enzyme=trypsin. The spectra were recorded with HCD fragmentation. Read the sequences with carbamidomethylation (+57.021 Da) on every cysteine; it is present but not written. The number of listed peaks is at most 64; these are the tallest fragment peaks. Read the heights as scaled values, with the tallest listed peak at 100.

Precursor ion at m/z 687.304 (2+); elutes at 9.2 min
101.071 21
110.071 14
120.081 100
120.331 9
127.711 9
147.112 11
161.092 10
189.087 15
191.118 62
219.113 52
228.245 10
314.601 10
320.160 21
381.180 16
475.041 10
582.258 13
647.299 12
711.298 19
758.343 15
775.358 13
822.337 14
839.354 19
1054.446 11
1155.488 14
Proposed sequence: FATSQQESNSM[Oxidation]K (prob. 99%)
Theoretical neutral mass: 1372.5929 Da | Share of listed intensity explained: 84%
Marked peaks:
m/z 101.071: imm Q
m/z 120.081: imm F
m/z 147.112: y1
m/z 161.092: internal TS-28
m/z 189.087: internal TS
m/z 191.118: a2
m/z 219.113: b2
m/z 320.160: b3
m/z 381.180: y3
m/z 582.258: y5
m/z 647.299: y6-64
m/z 711.298: y6
m/z 775.358: y7-64
m/z 822.337: y7-17
m/z 839.354: y7
m/z 1054.446: y9
m/z 1155.488: y10